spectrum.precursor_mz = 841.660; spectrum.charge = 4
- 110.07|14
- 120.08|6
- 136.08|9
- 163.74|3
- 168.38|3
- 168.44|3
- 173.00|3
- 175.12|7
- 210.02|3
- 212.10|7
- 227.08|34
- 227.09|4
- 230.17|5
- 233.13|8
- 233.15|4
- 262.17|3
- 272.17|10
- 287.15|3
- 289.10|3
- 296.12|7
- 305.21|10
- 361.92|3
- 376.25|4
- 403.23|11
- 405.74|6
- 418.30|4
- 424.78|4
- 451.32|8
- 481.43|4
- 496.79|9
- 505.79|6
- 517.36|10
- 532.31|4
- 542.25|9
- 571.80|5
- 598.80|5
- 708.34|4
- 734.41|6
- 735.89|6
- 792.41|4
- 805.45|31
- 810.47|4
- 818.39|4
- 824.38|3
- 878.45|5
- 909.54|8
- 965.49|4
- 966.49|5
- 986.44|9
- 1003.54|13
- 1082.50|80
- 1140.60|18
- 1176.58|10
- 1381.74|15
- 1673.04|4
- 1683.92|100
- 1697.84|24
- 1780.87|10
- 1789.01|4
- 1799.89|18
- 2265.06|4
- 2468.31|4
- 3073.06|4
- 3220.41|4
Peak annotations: 175.12 -> y1 | 708.34 -> y6 | 1082.50 -> y9 | 376.25 -> b1 | 1003.54 -> b6 | 1140.60 -> b7 | 1381.74 -> b9 | 1697.84 -> b12 | 1780.87 -> b13-H2O | 110.07 -> H immonium | 120.08 -> F immonium | 136.08 -> Y immonium | 305.21 -> intact tag
Match: [TMTpro]-ATLSYYHLQSNDTPDTGIPYNNGTFNR
Posterior probability: 90%
PTMs: a TMTpro tag on the N-terminus
Molecular formula: C142[13C]7H220N38[15N]2O49
Calculated monoisotopic mass: 3362.6128 Da
Bonds covered: 8 of 26
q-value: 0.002
Measured neutral mass: 3362.611 Da
Stretches of unproven order: T2-Y6, L8-Q9, S10-D12, T13-I18, P19-N21, N22-N26

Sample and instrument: Digest: trypsin. Note that the instrument was Orbitrap Exploris 480. The peak lists were processed by MaxQuant, which moves fragments of known charge to their 1+ m/z.